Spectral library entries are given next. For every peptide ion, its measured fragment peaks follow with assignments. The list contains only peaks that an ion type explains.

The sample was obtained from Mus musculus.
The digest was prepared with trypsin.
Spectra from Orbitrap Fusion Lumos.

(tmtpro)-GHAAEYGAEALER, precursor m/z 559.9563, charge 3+
110.071 <259> = Imm-H
136.075 <133> = Imm-Y
175.118 <341> = y1
258.108 <57> = GAE internal
305.214 <117> = intact tag
362.235 <280> = b1
385.708 <90> = b5 2+
471.298 <61> = a2
488.282 <122> = y4
499.293 <999> = b2
542.335 <98> = a3
570.330 <431> = b3
617.323 <63> = y5
641.367 <226> = b4
688.360 <68> = y6
745.381 <294> = y7
908.443 <223> = y8
1037.485 <106> = y9
1108.521 <104> = y10
Assignment confidence: 0.99

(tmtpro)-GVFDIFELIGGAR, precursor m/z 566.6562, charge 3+
120.080 <430> = Imm-F
158.092 <41> = y1-NH3
175.118 <83> = y1
249.123 <43> = FE-CO internal
263.103 <63> = FD internal
277.118 <121> = FE internal
286.150 <26> = y3-NH3
303.177 <49> = y3
305.214 <52> = intact tag
343.172 <68> = y4-NH3
360.198 <335> = y4
362.235 <59> = b1
390.202 <29> = IFE internal
433.309 <42> = a2
456.255 <27> = y5-NH3
461.303 <201> = b2
473.282 <288> = y5
586.366 <259> = y6
608.372 <77> = b3
697.396 <36> = y7-H2O
715.408 <232> = y7
723.398 <999> = b4
808.487 <45> = a5
836.481 <426> = b5
862.476 <201> = y8
983.549 <57> = b6
1112.591 <82> = b7
Assignment confidence: 0.99

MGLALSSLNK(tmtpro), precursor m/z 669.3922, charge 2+
189.069 <383> = b2
242.149 <402> = GLA internal
302.152 <710> = b3
305.213 <529> = intact tag
345.194 <161> = a4
373.189 <184> = b4
451.319 <999> = y1
548.335 <90> = y2-NH3
565.361 <574> = y2
678.444 <225> = y3
765.476 <201> = y4
852.507 <391> = y5
965.591 <121> = y6
Assignment confidence: 0.99